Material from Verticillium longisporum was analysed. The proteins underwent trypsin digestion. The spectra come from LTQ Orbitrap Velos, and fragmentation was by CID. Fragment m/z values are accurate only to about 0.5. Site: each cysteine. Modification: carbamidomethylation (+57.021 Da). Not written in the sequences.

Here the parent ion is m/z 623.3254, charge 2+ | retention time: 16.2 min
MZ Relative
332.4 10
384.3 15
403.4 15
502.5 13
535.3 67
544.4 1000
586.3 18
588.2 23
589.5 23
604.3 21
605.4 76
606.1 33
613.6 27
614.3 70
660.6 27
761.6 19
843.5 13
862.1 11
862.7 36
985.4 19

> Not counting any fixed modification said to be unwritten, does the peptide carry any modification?
No, nothing to report.

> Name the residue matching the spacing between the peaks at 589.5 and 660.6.
The residue matching the gap of 71.1 is alanine (A), residue mass 71.0.

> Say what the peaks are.
y4 at 332.4 | y5 +A at 403.4 | y6 +V at 502.5 | y7 +S at 589.5 | y8 +A at 660.6 | y10 +TT at 862.7 | y13^2+ +PGA at 544.4 | b10 at 843.5

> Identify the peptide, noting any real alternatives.
SAPGATTASVAAGGK, 0.99

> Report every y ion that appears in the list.
y4, y5, y6, y7, y8, y10 and y13.

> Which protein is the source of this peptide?
lytic cellulose monooxygenase (C4-dehydrogenating) (BN1723_010783, A0A0G4L1D7), residues 83 to 97 (other genes whose proteins hold it: 2).